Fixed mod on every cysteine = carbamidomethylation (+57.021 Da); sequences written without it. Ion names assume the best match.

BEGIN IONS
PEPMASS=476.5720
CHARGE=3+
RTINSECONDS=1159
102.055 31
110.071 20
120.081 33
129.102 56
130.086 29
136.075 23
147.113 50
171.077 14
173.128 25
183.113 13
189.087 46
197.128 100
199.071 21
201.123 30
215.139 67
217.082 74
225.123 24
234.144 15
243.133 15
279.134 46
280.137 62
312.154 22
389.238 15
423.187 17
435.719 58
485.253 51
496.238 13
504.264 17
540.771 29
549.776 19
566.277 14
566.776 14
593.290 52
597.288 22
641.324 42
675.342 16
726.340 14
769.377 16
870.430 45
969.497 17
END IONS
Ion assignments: y1 147.113, y3 389.238, y4 504.264, y5 641.324, y6 769.377, y7 870.430, y7²⁺ 435.719, y8 969.497, y8²⁺ 485.253, y9²⁺ 549.776, y10²⁺ 593.290, b2 243.133, y1-H2O 129.102, y1-NH3 130.086, y9-H2O²⁺ 540.771, b2-H2O 225.123, b3-H2O 312.154, a1 102.055, a2 215.139, internal LS-CO 173.128, internal LS-H2O 183.113, internal SE-CO 189.087, internal SE-H2O 199.071, internal LS 201.123, internal SE 217.082, Imm-H 110.071
Proposed sequence: ELSEVTQHDLEK [99%]
Chemical formula: C60H98N16O24; Theoretical neutral mass: 1426.6940 Da; Precursor mass error: +0.1 ppm; Measured neutral mass: 1426.694 Da

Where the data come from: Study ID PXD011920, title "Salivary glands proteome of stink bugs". Comparative proteomics of salivary glands from two phytophagous stink bugs, the invasive brown marmorated stink bug and the native southern green stink bug, to characterise salivary proteins potentially involved in plant-insect interactions. Salivary glands were dissected from mature females of each species and analysed by LC-MS/MS. Sample details: material: salivary glands (mature females); extract: soluble protein, trypsin digest. The digestion used trypsin. Spectrometer: Q Exactive Plus.